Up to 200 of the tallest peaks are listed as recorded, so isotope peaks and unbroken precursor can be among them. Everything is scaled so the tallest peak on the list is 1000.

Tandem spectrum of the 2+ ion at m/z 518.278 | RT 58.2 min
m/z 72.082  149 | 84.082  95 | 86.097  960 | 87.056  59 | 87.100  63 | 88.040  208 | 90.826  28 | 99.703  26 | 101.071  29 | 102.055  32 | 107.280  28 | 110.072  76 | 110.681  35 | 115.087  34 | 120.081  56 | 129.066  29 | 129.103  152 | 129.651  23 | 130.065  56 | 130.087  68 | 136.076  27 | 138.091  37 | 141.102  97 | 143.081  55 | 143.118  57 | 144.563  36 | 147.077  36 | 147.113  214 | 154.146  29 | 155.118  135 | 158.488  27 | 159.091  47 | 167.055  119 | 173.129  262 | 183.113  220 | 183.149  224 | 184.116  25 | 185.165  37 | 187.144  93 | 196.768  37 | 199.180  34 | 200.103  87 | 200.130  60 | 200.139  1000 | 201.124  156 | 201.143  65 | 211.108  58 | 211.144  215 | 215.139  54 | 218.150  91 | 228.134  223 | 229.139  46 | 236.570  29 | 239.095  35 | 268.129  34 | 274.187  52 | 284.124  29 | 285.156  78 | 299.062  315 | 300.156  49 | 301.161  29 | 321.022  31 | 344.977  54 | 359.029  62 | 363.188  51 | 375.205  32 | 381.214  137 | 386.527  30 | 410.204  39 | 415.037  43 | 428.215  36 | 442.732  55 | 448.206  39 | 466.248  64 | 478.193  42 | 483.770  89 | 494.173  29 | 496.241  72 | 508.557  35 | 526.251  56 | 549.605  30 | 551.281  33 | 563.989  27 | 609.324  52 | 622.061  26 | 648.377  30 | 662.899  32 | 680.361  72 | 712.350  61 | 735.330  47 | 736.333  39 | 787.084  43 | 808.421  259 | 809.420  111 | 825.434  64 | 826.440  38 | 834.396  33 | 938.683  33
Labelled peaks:
147.113  y1 +K
218.150  y2 +A
381.214  y3 +Y
496.241  y4 +D
609.324  y5 +L
680.361  y6 +A
808.421  y8 +GA
228.134  b2 +NL
285.156  b3 +G
129.103  y1-H2O
130.087  y1-NH3
201.124  y2-NH3
211.108  b2-NH3
268.129  b3-NH3
410.204  b5-NH3
87.056  a1
200.139  a2
101.071  internal GA-CO
115.087  internal AA-CO
129.066  internal GA
143.081  internal AA
200.103  internal GAA
300.156  internal ALD
84.082  immonium K-NH3
86.097  immonium L/I
88.040  immonium D
136.076  immonium Y
87.100  immonium L/I M+1
201.143  a2 M+1
229.139  b2 M+1
809.420  y8 M+1
Best candidate: NLGAALDYAK
Certainty: confident
PTMs: none; Explained intensity: 53%; Backbone bonds with an ion: 8 of 9; Species: Dicentrarchus labrax; Order taken from the database: N1-L2

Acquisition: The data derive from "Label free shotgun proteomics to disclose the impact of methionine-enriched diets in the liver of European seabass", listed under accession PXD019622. Species sampled: Dicentrarchus labrax. Experimental condition: material: liver; time: 85 days of feeding. Digestion protease: trypsin. Tandem mass spectra were obtained on Q Exactive.